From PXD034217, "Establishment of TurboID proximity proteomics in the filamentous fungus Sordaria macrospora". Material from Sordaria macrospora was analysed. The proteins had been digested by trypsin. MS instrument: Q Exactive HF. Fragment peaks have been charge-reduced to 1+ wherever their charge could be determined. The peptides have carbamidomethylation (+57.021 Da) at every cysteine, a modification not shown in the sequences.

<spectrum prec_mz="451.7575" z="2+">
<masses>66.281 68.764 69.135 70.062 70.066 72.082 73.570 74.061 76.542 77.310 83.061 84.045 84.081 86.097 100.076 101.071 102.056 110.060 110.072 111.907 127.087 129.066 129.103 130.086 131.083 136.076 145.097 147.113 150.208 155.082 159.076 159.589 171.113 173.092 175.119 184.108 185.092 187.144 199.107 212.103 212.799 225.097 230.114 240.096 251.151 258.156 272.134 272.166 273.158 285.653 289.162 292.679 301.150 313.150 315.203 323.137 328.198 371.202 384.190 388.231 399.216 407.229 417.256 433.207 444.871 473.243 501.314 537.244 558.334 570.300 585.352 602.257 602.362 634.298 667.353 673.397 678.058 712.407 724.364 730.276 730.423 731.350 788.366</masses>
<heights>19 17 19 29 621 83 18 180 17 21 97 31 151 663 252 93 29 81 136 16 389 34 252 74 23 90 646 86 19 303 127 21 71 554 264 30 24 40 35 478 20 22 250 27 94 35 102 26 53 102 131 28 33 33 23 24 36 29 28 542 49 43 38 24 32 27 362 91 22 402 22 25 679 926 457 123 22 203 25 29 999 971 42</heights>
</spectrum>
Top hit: ATGATIVNR
Posterior probability: 0.99
Elemental formula: C37H67N13O13 | Calculated monoisotopic mass: 901.4981 Da | Organism: Sordaria macrospora | Order not fixed by the main ion series: A1-T2
Fragment ions:
y7	730.423
y5	602.362
imm L/I	86.097
a2	145.097
b2	173.092
y3	388.231
b3-18	212.103
y4	501.314
b2-18	155.082
y1	175.119
b3	230.114
y7-18	712.407
imm T	74.061
y2	289.162
internal TG	159.076
y6	673.397
y2-17	272.134
internal GA-28	101.071
imm V	72.082
a4	273.158
y8-18^2	407.229
y6-18^2	328.198
internal GA	129.066
b4	301.150
y3-17	371.202
y5-18^2	292.679
b5-18	384.190
internal TG-28	131.083